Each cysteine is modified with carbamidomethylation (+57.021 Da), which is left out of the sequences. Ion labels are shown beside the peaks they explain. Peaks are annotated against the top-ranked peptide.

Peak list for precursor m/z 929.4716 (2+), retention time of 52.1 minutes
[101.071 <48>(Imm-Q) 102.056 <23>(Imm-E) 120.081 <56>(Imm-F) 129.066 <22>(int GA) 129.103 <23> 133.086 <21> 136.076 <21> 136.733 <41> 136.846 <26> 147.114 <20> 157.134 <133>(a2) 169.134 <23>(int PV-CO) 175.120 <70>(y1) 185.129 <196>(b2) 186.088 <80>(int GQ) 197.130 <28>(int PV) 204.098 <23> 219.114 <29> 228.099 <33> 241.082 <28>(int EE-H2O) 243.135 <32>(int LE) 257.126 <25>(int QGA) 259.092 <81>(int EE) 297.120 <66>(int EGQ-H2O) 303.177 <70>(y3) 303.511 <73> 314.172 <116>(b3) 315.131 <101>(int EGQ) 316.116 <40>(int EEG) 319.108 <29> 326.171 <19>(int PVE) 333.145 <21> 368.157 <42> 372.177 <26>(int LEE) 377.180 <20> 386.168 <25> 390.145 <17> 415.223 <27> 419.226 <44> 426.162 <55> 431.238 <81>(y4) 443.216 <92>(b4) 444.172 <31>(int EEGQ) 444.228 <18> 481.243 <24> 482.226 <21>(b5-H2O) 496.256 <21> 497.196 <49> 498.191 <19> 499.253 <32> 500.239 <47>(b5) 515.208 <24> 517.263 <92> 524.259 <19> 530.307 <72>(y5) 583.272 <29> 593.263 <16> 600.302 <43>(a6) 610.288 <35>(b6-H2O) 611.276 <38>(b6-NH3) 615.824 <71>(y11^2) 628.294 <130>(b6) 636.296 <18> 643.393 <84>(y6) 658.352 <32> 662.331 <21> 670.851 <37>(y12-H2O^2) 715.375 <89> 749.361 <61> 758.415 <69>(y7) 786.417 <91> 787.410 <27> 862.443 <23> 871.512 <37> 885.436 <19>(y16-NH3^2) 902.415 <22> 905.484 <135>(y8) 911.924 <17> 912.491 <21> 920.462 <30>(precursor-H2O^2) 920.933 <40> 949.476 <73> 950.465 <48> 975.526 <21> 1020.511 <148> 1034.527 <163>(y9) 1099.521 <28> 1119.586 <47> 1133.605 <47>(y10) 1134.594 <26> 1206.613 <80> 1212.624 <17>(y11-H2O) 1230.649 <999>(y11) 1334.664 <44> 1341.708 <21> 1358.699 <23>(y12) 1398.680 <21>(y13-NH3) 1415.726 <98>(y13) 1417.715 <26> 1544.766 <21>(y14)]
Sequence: ALEEGQPVEFDIVQGAR (confidence 0.99)
Formula: C81H128N22O28
Share of listed intensity explained: 65%
Bond coverage: 14 of 16
Source protein: Cold shock domain-containing protein (KB449_35905, A0ABT6TUZ4)
Location: 39-55
Neutral mass: 1856.929 Da
Residues the ladder does not order: A1-L2, G15-A16

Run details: The sample comes from Cohnella sp. The sample: strain: 56 VKM B-36720; genome: JAZDQE000000000; material: culture supernatant (secretome); extract: in-gel tryptic digest. Digestion enzyme: trypsin. Instrument: Q Exactive HF (fragmentation by HCD).